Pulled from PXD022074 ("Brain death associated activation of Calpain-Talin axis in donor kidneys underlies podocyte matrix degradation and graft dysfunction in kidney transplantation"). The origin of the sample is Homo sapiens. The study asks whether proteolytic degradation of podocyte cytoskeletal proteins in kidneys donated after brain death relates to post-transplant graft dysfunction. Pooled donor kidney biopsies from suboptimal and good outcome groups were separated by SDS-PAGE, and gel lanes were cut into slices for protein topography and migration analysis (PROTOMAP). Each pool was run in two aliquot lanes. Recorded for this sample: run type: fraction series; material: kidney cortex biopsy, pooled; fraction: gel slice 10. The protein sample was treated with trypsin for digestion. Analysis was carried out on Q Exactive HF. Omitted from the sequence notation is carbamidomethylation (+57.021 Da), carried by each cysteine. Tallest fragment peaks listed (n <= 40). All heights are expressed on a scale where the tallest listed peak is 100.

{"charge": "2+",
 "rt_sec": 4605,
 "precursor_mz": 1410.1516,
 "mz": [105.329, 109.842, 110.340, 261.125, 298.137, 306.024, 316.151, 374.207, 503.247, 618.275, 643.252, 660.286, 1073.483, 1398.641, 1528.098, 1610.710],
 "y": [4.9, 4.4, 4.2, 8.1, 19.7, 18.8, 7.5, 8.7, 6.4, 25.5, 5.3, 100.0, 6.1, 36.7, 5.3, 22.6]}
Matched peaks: 660.286 (y5) | 1073.483 (y8 +NWI) | 1398.641 (y11 +PEV) | 1610.710 (y13 +PD) | 316.151 (b3 +DSL) | 643.252 (y5-NH3) | 298.137 (b3-H2O) | 503.247 (internal PYLE) | 618.275 (internal PYLED)
Peptide matches:
  DSLYPYLEDIPDPEVNWIPCNNR (tentative)
Neutral mass: 2818.289 Da